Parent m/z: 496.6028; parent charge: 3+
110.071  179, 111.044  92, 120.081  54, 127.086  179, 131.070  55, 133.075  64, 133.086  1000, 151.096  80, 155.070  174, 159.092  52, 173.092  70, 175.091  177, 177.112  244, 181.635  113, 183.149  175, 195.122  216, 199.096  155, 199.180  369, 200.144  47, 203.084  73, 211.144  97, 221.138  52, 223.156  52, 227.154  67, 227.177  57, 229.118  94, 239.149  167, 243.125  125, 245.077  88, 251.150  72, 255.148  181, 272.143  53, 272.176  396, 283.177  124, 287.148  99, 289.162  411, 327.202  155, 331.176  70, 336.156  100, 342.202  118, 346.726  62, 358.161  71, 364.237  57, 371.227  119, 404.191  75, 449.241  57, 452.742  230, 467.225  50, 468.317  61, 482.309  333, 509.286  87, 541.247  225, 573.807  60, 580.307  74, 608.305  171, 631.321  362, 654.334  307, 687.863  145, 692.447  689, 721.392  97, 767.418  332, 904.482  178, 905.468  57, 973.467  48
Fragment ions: y(2) +NR 289.162, y(3) +D 404.191, y(4) +H 541.247, y(5) +L 654.334, y(6) +L 767.418, y(7) +H 904.482, y(7)++ 452.742, y(8)++ +I 509.286, y(9)++ +E 573.807, y(10)++ +D 631.321, y(11)++ +I 687.863, b(2) +II 227.177, b(3) +D 342.202, b(6) +EIH 721.392, a(2) 199.180, int IDE 358.161, int IHL 364.237, immonium H 110.071
Possible identities:
#1 IIDEIHLLHDNR 0.99
Modifications: none; Chemical formula: C65H106N20O20; Calculated monoisotopic mass: 1486.7892 Da; Precursor error: -1.8 ppm; Matched intensity: 33%

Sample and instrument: The sample comes from Arabidopsis thaliana. Sample details: genotype: DCS3 overexpression (HA tag); treatment: immunoprecipitation bait DCS3 (HA tag). The protease here was trypsin. Spectra were acquired by HCD fragmentation; the instrument was Orbitrap Fusion.